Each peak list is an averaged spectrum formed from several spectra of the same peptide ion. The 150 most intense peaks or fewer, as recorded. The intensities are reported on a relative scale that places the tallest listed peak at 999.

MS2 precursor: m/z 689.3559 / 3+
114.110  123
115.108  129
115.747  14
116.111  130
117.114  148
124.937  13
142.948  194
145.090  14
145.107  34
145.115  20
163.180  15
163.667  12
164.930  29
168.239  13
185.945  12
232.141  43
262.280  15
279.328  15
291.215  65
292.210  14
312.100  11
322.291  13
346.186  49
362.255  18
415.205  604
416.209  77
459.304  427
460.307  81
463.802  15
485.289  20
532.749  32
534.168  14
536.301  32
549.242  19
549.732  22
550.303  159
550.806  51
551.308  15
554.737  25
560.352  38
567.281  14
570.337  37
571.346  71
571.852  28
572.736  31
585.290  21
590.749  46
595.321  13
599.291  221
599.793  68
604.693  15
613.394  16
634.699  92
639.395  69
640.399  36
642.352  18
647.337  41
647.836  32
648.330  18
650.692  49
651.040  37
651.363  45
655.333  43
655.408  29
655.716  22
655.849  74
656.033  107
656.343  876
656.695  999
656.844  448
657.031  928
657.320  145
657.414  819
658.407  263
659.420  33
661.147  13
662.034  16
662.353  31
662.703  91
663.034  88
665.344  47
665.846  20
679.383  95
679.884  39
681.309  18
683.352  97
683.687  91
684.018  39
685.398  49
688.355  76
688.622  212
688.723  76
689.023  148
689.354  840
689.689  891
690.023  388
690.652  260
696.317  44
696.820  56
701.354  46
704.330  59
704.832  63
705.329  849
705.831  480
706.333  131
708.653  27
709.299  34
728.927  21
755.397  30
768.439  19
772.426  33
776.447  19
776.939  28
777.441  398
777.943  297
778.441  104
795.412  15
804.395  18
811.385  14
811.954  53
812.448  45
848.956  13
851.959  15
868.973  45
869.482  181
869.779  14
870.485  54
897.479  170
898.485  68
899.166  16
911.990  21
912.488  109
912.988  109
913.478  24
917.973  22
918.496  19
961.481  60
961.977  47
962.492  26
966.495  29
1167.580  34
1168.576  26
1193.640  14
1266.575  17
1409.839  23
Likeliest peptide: [+144.1021]-SNS[+79.9663]PVSEK[+144.1021]PDPTPAK[+144.1021]
Certainty: 0.99
Other possibilities: none close
Mods: an iTRAQ 4-plex tag on the N-terminus, phosphorylation on S3, an iTRAQ 4-plex tag on K8 and an iTRAQ 4-plex tag on K15
Molecular formula: C78[13C]9H145N21[15N]3O31P
Theoretical neutral mass: 2065.0458 Da
Share of listed intensity explained: 77%
Cleavages seen: 13 of 14
Fragment assignments:
* 291.22 = y1
* 362.26 = y2
* 459.30 = y3
* 560.35 = y4
* 657.41 = y5
* 772.43 = y6
* 869.48 = y7
* 571.35 = y8(2+)
* 679.38 = y10(2+)
* 728.93 = y11(2+)
* 777.44 = y12(2+)
* 917.97 = y14(2+)
* 232.14 = b1
* 346.19 = b2
* 709.30 = b5
* 599.29 = b8(2+)
* 705.33 = b10(2+)
* 804.40 = b12(2+)
* 639.40 = y5-18
* 755.40 = y6-17
* 768.44 = y12-18(2+)
* 811.95 = y13-98(2+)
* 868.97 = y14-98(2+)
* 415.21 = b3-98
* 550.30 = b8-98(2+)
* 656.34 = b10-98(2+)
* 696.32 = b10-18(2+)
* 696.82 = b10-17(2+)
* 681.31 = a5
* 656.70 = parent-98(3+)
* 683.35 = parent-18(3+)
* 689.35 = parent(3+)
* 485.29 = int K[+144.1021]PD
* 685.40 = int PVSEK[+144.1021]
* 145.11 = intact tag
* 114.11 = tag reporter
* 115.11 = tag reporter
* 116.11 = tag reporter
* 117.11 = tag reporter
* 416.21 = b3-98+i
* 460.31 = y3+i
* 550.81 = b8-98(2+)+i
* 551.31 = b8-98(2+)+2i
* 571.85 = y8(2+)+i
* 599.79 = b8(2+)+i
* 640.40 = y5-18+i
* 656.84 = b10-98(2+)+i
* 657.03 = parent-98(3+)+i
* 658.41 = y5+i
* 659.42 = y5+2i
* 679.88 = y10(2+)+i
* 683.69 = parent-18(3+)+i
* 684.02 = parent-18(3+)+2i
* 689.69 = parent(3+)+i
* 690.02 = parent(3+)+2i
* 705.83 = b10(2+)+i
* 706.33 = b10(2+)+2i
* 777.94 = y12(2+)+i
* 778.44 = y12(2+)+2i
* 812.45 = y13-98(2+)+i
* 870.49 = y7+i

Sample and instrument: In terms of species, the sample is from Mus musculus. Fragmentation technique: HCD.